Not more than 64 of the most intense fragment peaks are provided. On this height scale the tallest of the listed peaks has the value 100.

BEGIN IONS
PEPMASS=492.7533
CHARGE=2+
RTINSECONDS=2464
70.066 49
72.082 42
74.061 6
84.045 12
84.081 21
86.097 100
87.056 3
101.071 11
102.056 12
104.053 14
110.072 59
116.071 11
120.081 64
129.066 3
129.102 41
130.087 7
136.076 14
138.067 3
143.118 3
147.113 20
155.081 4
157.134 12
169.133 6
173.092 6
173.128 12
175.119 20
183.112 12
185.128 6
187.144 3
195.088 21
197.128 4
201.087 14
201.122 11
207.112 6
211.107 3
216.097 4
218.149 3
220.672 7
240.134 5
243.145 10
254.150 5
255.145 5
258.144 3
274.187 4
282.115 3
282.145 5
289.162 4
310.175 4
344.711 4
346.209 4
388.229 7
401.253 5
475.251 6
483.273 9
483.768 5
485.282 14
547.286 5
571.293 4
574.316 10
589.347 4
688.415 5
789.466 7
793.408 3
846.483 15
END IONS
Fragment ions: 147.113 (y1) | 346.209 (y3) | 475.251 (y4) | 574.316 (y5) | 211.107 (b2) | 282.145 (b3) | 129.102 (y1-H2O) | 130.087 (y1-NH3) | 258.144 (y2-NH3) | 84.045 (a1) | 183.112 (a2) | 254.150 (a3) | 72.082 (V immonium) | 84.081 (K-NH3 immonium) | 101.071 (Q immonium) | 102.056 (E immonium)
Candidate: [Gln->pyro-Glu]-QVAEVEAQK (0.99)
Mods: cyclisation to pyroglutamate on the N-terminus
Monoisotopic mass: 983.4924 Da
Precursor mass error: -0.3 ppm
Share of listed intensity explained: 27%
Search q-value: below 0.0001
Protein match: Golgin subfamily A member 4 (GOLGA4, Q13439)
Residues: 841-849
Organism: Homo sapiens
Precursor neutral mass: 983.492 Da

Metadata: Biological source: Homo sapiens. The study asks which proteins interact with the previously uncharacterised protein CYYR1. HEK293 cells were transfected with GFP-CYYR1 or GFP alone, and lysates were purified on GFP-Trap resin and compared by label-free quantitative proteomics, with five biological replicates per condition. Conditions of this sample: strain: HEK293; material: cell lysate; extract: GFP-Trap affinity pull-down. Digestion protease: trypsin. Note that the data were acquired on Q Exactive HF-X with HCD fragmentation.